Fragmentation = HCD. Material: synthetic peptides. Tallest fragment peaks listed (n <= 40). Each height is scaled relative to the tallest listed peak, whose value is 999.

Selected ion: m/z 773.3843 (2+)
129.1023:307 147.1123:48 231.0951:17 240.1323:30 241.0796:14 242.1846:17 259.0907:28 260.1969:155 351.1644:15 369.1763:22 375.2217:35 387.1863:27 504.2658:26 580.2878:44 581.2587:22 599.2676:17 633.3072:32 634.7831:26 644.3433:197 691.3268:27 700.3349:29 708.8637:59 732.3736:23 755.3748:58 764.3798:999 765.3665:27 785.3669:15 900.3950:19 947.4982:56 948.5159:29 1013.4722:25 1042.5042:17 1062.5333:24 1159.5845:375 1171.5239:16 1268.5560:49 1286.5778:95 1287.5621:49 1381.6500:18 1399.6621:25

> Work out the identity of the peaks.
  147.1123 y1
  260.1969 y2
  375.2217 y3
  504.2658 y4
  633.3072 y5
  732.3736 y6
  947.4982 y8
  1062.5333 y9
  1159.5845 y10
  580.2878 y10++
  644.3433 y11++
  708.8637 y12++
  259.0907 b2
  387.1863 b3
  599.2676 b5
  1042.5042 b9
  1286.5778 b11
  1399.6621 b12
  700.3349 b12++
  129.1023 y1-H2O
  242.1846 y2-H2O
  241.0796 b2-H2O
  369.1763 b3-H2O
  581.2587 b5-H2O
  1268.5560 b11-H2O
  634.7831 b11-H2O++
  1381.6500 b12-H2O
  691.3268 b12-H2O++
  231.0951 a2
  764.3798 prec-H2O++

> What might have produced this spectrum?
  EEKPDSKVEEDLK 99%

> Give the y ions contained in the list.
y1, y2, y3, y4, y5, y6, y8, y9, y10, y11 and y12.

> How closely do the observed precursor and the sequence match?
Error in ppm: -1.9 (calculated m/z 773.3858).

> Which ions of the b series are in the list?
b2, b3, b5, b9, b11 and b12.